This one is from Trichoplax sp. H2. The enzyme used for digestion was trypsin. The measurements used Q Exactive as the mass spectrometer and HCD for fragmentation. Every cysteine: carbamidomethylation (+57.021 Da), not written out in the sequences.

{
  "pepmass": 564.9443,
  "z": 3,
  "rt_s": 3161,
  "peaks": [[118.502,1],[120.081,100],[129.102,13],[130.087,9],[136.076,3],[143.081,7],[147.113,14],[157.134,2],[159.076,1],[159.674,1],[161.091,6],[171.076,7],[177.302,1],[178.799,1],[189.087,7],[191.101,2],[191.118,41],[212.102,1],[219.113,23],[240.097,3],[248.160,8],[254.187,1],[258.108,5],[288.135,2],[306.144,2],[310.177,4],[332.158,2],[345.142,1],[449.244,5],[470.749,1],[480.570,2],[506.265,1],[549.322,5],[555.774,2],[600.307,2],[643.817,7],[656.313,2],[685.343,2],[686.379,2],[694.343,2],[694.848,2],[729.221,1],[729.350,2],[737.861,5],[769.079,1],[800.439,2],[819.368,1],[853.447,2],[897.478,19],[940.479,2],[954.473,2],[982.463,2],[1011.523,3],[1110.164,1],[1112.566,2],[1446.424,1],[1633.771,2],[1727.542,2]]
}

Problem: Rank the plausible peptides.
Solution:
  FASTSSTNPNHSTLTK, probability 0.99

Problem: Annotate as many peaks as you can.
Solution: 120.081 = imm F | 191.118 = a2 | 219.113 = b2 | 897.478 = y8 | 147.113 = y1 | 129.102 = y1-H2O | 130.087 = y1-NH3 | 248.160 = y2 | 189.087 = internal ST | 171.076 = internal ST-H2O | 643.817 = y12 2+ | 161.091 = internal ST-CO | 737.861 = y14 2+ | 449.244 = y8 2+ | 549.322 = y5 | 1011.523 = y9 | 694.848 = y13 2+ M+1 | 686.379 = y6 | 288.135 = b3-H2O | 685.343 = y13-H2O 2+ | 694.343 = y13 2+ | 729.350 = y14-NH3 2+ | 306.144 = b3 | 1112.566 = y10 | 600.307 = y11 2+ | 506.265 = y9 2+ | 212.102 = internal NP | 159.076 = internal AS

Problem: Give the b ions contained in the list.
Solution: b2 and b3.